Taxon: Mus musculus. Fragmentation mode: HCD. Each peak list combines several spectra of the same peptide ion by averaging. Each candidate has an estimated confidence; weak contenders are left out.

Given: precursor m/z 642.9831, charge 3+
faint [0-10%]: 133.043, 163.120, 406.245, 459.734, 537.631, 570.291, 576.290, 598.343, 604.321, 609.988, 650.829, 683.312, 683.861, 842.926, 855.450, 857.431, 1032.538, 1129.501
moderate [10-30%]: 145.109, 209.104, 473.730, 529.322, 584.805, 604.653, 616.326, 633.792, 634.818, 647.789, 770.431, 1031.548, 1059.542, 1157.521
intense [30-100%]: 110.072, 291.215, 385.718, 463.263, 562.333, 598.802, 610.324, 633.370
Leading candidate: [iTRAQ4plex]-RLDS[Phospho]STC[Carbamidomethyl]LHAVGDK[iTRAQ4plex] (60%) or [iTRAQ4plex]-RLDSS[Phospho]TC[Carbamidomethyl]LHAVGDK[iTRAQ4plex] (25%) or [iTRAQ4plex]-RLDSST[Phospho]C[Carbamidomethyl]LHAVGDK[iTRAQ4plex] (10%)
These differ only in where the modification sits.
Protein's organism: Mus musculus
Labelled peaks for the first candidate: 110.072 immonium H, 133.043 immonium C(cam), 145.109 intact tag, 209.104 internal-HA, 291.215 y1, 385.718 y6++, 406.245 y2, 463.263 y3, 473.730 b7-H3PO4++, 529.322 b3, 562.333 y4, 598.343 b4-H3PO4, 598.802 b9-H3PO4++, 610.324 p-H3PO4+++, 633.370 y5, 647.789 b9++, 650.829 y11-H3PO4++, 683.312 b10++, 683.861 b11-H3PO4++, 770.431 y6, 1059.542 b8-H3PO4, 1157.521 b8